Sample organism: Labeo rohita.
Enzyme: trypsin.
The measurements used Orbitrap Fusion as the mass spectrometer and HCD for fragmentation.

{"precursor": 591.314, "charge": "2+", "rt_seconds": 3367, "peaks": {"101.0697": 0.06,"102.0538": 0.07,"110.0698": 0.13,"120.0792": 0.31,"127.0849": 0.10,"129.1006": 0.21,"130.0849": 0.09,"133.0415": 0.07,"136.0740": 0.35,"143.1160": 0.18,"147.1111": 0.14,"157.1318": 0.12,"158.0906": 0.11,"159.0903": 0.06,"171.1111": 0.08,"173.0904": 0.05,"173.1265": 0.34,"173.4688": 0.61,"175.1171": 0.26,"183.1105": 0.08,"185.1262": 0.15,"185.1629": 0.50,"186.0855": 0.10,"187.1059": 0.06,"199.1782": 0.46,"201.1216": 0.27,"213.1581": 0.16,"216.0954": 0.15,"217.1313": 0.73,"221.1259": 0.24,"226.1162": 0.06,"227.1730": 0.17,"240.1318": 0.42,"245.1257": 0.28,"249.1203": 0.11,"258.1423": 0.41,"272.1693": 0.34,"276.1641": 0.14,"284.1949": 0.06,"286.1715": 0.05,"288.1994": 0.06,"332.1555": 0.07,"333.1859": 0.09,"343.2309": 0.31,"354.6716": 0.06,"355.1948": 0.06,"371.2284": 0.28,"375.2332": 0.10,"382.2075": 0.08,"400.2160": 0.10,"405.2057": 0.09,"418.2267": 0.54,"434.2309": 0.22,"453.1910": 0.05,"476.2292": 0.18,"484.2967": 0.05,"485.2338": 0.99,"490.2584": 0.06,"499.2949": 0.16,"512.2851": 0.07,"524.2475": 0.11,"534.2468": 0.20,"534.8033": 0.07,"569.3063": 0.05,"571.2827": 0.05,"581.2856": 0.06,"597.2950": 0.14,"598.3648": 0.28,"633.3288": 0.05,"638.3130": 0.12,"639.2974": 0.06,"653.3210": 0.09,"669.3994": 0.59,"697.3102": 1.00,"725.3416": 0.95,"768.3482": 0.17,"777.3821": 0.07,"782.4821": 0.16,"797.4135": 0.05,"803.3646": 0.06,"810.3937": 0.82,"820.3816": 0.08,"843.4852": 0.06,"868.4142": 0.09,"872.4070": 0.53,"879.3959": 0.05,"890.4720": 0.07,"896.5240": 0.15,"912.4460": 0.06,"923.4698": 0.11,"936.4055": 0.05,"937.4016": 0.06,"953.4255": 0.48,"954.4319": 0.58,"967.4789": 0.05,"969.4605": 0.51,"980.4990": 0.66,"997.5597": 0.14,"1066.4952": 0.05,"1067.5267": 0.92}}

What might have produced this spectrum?
LVPFSGYPSSK
Confidence in the match: near certain, 99%

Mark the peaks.
y9^2 = 485.2338; y7 = 725.3416; y4 = 418.2267; y8 = 872.4070; y9 = 969.4605; a2 = 185.1629; Y immonium = 136.0740; F immonium = 120.0792; y1-H2O = 129.1006; y9-H2O^2 = 476.2292; b2 = 213.1581; y1 = 147.1111; y6 = 638.3130; y4-H2O = 400.2160; y1-NH3 = 130.0849; int. PFS = 332.1555; y5 = 581.2856
Likely also present: ISGLIYEETR (2+), giving y1 = 175.1171; b2 = 201.1216; b3 = 258.1423; y2 = 276.1641; b4 = 371.2284; y3 = 405.2057; y4 = 534.2468; y5 = 697.3102; y6 = 810.3937; y7 = 923.4698; y8 = 980.4990; y9 = 1067.5267